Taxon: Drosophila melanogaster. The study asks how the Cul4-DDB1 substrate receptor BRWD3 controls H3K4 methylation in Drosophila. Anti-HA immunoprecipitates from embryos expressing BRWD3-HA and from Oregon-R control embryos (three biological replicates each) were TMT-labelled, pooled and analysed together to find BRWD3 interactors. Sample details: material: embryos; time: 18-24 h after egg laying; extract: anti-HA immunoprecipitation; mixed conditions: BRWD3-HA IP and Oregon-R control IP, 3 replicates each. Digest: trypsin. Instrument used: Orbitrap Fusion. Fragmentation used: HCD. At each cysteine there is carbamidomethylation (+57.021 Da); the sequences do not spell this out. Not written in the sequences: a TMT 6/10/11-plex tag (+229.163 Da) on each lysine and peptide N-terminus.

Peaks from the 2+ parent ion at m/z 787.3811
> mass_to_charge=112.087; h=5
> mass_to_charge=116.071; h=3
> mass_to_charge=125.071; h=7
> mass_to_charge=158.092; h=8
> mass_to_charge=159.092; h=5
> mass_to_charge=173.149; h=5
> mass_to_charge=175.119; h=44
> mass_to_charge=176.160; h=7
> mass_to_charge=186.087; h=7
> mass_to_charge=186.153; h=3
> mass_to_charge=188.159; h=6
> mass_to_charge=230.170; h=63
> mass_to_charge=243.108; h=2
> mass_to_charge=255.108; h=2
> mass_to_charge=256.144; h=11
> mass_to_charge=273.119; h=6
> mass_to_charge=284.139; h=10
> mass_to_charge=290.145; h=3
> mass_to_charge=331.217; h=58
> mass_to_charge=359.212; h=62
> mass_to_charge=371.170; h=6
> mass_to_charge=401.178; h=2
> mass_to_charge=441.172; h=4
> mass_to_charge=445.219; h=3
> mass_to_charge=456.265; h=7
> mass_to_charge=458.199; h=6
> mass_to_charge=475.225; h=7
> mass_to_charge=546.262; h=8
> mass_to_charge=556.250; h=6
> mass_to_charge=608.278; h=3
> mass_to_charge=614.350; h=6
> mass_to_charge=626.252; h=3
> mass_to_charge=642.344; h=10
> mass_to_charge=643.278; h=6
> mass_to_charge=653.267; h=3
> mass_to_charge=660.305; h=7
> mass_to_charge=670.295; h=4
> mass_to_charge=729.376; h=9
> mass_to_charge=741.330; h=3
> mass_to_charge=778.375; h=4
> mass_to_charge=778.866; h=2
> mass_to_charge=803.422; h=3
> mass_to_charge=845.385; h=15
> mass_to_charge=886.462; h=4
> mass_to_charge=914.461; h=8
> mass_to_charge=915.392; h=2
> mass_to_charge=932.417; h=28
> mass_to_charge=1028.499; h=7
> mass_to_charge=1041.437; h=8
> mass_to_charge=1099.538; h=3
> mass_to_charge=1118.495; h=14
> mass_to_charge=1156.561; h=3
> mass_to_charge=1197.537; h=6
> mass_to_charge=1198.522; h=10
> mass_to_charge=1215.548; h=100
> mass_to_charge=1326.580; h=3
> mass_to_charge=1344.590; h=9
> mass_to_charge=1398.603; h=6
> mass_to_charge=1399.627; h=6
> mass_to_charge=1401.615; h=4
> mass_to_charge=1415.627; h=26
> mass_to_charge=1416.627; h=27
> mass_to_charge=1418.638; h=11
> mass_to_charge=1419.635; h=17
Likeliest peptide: EPWSGQNAGQDR
Est. probability: 99%
Formula: C63[13C]4H101N20[15N]O23; Calculated monoisotopic mass: 1572.7484 Da; Precursor error: -0.5 ppm; Intensity explained: 78%; Backbone bonds with an ion: 10 of 11; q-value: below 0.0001; Protein: Protein lingerer (lig, Q86S05); Position in protein: 204-215; Species: Drosophila melanogaster; Measured neutral mass: 1572.748 Da
Peaks accounted for:
> mass_to_charge=112.087; h=5; label=imm R-NH3
> mass_to_charge=116.071; h=3; label=?
> mass_to_charge=125.071; h=7; label=?
> mass_to_charge=158.092; h=8; label=y1-NH3
> mass_to_charge=159.092; h=5; label=imm W
> mass_to_charge=173.149; h=5; label=?
> mass_to_charge=175.119; h=44; label=y1
> mass_to_charge=176.160; h=7; label=?
> mass_to_charge=186.087; h=7; label=internal GQ
> mass_to_charge=186.153; h=3; label=?
> mass_to_charge=188.159; h=6; label=?
> mass_to_charge=230.170; h=63; label=tag ion
> mass_to_charge=243.108; h=2; label=internal QN
> mass_to_charge=255.108; h=2; label=?
> mass_to_charge=256.144; h=11; label=internal PW-CO
> mass_to_charge=273.119; h=6; label=y2-NH3
> mass_to_charge=284.139; h=10; label=internal PW
> mass_to_charge=290.145; h=3; label=y2
> mass_to_charge=331.217; h=58; label=a1
> mass_to_charge=359.212; h=62; label=b1
> mass_to_charge=371.170; h=6; label=internal PWS
> mass_to_charge=401.178; h=2; label=y3-NH3
> mass_to_charge=441.172; h=4; label=?
> mass_to_charge=445.219; h=3; label=?
> mass_to_charge=456.265; h=7; label=b2
> mass_to_charge=458.199; h=6; label=y4-NH3
> mass_to_charge=475.225; h=7; label=y4
> mass_to_charge=546.262; h=8; label=y5
> mass_to_charge=556.250; h=6; label=internal PWSGQ
> mass_to_charge=608.278; h=3; label=y11++
> mass_to_charge=614.350; h=6; label=a3
> mass_to_charge=626.252; h=3; label=?
> mass_to_charge=642.344; h=10; label=b3
> mass_to_charge=643.278; h=6; label=y6-NH3
> mass_to_charge=653.267; h=3; label=?
> mass_to_charge=660.305; h=7; label=y6
> mass_to_charge=670.295; h=4; label=internal PWSGQN
> mass_to_charge=729.376; h=9; label=b4
> mass_to_charge=741.330; h=3; label=?
> mass_to_charge=778.375; h=4; label=prec-H2O++
> mass_to_charge=778.866; h=2; label=prec-NH3++
> mass_to_charge=803.422; h=3; label=?
> mass_to_charge=845.385; h=15; label=y8
> mass_to_charge=886.462; h=4; label=a6
> mass_to_charge=914.461; h=8; label=b6
> mass_to_charge=915.392; h=2; label=y9-NH3
> mass_to_charge=932.417; h=28; label=y9
> mass_to_charge=1028.499; h=7; label=b7
> mass_to_charge=1041.437; h=8; label=?
> mass_to_charge=1099.538; h=3; label=b8
> mass_to_charge=1118.495; h=14; label=y10
> mass_to_charge=1156.561; h=3; label=b9
> mass_to_charge=1197.537; h=6; label=y11-H2O
> mass_to_charge=1198.522; h=10; label=y11-NH3
> mass_to_charge=1215.548; h=100; label=y11
> mass_to_charge=1326.580; h=3; label=?
> mass_to_charge=1344.590; h=9; label=?
> mass_to_charge=1398.603; h=6; label=?
> mass_to_charge=1399.627; h=6; label=?
> mass_to_charge=1401.615; h=4; label=?
> mass_to_charge=1415.627; h=26; label=?
> mass_to_charge=1416.627; h=27; label=?
> mass_to_charge=1418.638; h=11; label=?
> mass_to_charge=1419.635; h=17; label=?